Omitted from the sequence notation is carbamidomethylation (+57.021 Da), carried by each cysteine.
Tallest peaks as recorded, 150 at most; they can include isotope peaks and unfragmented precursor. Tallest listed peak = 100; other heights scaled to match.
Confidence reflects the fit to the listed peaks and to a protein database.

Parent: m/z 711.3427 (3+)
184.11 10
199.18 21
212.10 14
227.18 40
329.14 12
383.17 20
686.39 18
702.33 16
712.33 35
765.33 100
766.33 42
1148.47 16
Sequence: LLIQAEQTSDGPNPCDM[Oxidation]VK (possible, 60%)
Observed mass: 2131.006 Da
Assigned peaks: internal PN-CO at 184.11 | a2 at 199.18 | internal PN at 212.10 | b2 at 227.18 | internal QAE at 329.14 | y6++ at 383.17 | y6 at 765.33 | y6 isotope at 766.33 | y10 at 1148.47

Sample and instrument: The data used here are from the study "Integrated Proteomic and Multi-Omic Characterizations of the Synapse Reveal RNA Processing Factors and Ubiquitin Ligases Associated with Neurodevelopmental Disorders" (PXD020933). Species listed for the study: Homo sapiens and Mus musculus. The sample: material: fetal cortex; time: third trimester; extract: postsynaptic density fraction. The proteins underwent trypsin digestion. The spectra come from Q Exactive, and fragmentation was by HCD.